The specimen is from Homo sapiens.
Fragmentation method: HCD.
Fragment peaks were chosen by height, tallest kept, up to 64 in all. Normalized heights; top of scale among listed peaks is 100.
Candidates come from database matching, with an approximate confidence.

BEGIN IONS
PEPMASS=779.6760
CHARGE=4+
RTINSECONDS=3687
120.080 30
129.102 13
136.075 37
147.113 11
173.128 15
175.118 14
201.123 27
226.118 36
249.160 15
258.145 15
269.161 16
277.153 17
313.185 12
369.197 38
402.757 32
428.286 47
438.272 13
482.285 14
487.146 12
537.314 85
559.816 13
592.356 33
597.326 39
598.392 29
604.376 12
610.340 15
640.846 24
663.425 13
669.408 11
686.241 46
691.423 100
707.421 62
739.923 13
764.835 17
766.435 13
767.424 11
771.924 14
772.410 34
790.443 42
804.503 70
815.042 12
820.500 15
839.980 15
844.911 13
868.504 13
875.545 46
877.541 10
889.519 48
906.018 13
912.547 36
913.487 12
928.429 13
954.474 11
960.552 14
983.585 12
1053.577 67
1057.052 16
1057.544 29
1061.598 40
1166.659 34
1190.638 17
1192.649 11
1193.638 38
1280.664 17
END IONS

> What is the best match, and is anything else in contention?
PARPVAVLAQDTSMVTALQLGQSSLVLGHR
Probability correct: 99%
Other candidates: n/a

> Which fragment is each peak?
y1 175.118, internal LAQ 313.185, y3 369.197, b8^2+ 402.757, b9^2+ 438.272, y4 482.285, b11^2+ 559.816, b6 592.356, b12^2+ 610.340, a7 663.425, b7 691.423, y14^2+ 739.923, y15^2+ 790.443, b8 804.503, y16^2+ 839.980, y8 868.504, b9 875.545, y10 1053.577, y20^2+ 1057.052, y20^2+ M+1 1057.544, y11 1166.659

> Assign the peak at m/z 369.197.
The m/z 369.197 peak is y3, meaning the last 3 residues (GHR), charge 1+.